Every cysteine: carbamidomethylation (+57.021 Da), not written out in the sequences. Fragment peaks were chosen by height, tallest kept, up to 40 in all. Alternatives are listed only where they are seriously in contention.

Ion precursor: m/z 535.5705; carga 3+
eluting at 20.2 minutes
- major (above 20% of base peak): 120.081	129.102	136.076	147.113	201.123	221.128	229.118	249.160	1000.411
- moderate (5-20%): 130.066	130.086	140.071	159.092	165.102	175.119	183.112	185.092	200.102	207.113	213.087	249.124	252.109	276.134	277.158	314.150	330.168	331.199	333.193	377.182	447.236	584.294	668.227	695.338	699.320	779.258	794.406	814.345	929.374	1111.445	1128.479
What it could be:
#1 VETFQADDDHNWK - very strong
PTMs: none
Cleavages seen: 11 of 12
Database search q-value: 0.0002
From protein: Meprin A subunit (MEP1A, A0A8V0XT72)
Protein positions: 384-396
Neutral mass: 1603.690 Da
Order not fixed by the main ion series: V1-E2
Peak annotations: 147.113 (y1+), 333.193 (y2+), 447.236 (y3+), 584.294 (y4+), 699.320 (y5+), 814.345 (y6+), 929.374 (y7+), 1000.411 (y8+), 1128.479 (y9+), 229.118 (b2+), 330.168 (b3+), 129.102 (y1-H2O+), 130.086 (y1-NH3+), 1111.445 (y9-NH3+), 201.123 (a2+), 200.102 (internal QA), 221.128 (internal TF-CO), 249.124 (internal TF), 252.109 (internal HN), 276.134 (internal FQ), 377.182 (internal TFQ), 120.081 (imm F), 159.092 (imm W)

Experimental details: The sample is from Gallus gallus. The sample: material: enrichment culture cell pellet from caecal digesta; treatment: 13C-labelled myo-inositol, 1 mM; dose: 1 mM; time: 8 hour incubation; medium: anaerobic minimal medium, 39 °C. The sample was digested using trypsin. Instrument: Q Exactive HF, HCD.